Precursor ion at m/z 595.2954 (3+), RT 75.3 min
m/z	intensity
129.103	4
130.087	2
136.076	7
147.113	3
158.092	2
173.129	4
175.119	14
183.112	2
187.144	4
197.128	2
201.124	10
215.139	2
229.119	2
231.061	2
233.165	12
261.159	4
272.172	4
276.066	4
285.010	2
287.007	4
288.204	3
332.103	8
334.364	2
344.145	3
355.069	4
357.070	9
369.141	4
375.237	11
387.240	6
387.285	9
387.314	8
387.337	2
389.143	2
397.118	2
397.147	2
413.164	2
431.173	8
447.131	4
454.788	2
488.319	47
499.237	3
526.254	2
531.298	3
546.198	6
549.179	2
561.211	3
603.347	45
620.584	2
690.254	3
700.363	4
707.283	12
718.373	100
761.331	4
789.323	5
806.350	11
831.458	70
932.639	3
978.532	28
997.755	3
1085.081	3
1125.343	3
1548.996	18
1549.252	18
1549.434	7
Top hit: LFDC[Carbamidomethyl]GNVFIDDLSLR
Confidence: 0.99
Other candidates: none
Modifications: carbamidomethylation on C4
Monoisotopic mass: 1782.8611 Da
Share of listed intensity explained: 71%
Residues whose order the peaks leave open: L1-F2, D3-N6
Assignments:
129.103	4	n/a
130.087	2	n/a
136.076	7	n/a
147.113	3	n/a
158.092	2	y1-NH3
173.129	4	internal-LS-CO
175.119	14	y1
183.112	2	internal-LS-H2O
187.144	4	n/a
197.128	2	n/a
201.124	10	internal-LS
215.139	2	n/a
229.119	2	internal-ID
231.061	2	internal-DD
233.165	12	a2
261.159	4	b2
272.172	4	n/a
276.066	4	internal-DC[Carbamidomethyl]
285.010	2	n/a
287.007	4	n/a
288.204	3	y2
332.103	8	internal-C[Carbamidomethyl]GN
334.364	2	n/a
344.145	3	internal-IDD
355.069	4	n/a
357.070	9	n/a
369.141	4	n/a
375.237	11	y3
387.240	6	n/a
387.285	9	n/a
387.314	8	n/a
387.337	2	n/a
389.143	2	n/a
397.118	2	n/a
397.147	2	n/a
413.164	2	n/a
431.173	8	internal-C[Carbamidomethyl]GNV
447.131	4	internal-DC[Carbamidomethyl]GN
454.788	2	n/a
488.319	47	y4
499.237	3	n/a
526.254	2	n/a
531.298	3	n/a
546.198	6	n/a
549.179	2	n/a
561.211	3	n/a
603.347	45	y5
620.584	2	n/a
690.254	3	b6-NH3
700.363	4	y6-H2O
707.283	12	b6
718.373	100	y6
761.331	4	n/a
789.323	5	b7-NH3
806.350	11	b7
831.458	70	y7
932.639	3	n/a
978.532	28	y8
997.755	3	n/a
1085.081	3	n/a
1125.343	3	n/a
1548.996	18	n/a
1549.252	18	n/a
1549.434	7	n/a

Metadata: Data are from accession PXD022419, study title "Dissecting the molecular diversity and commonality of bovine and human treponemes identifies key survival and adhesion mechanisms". Digestion enzyme: trypsin. Measured on Q Exactive.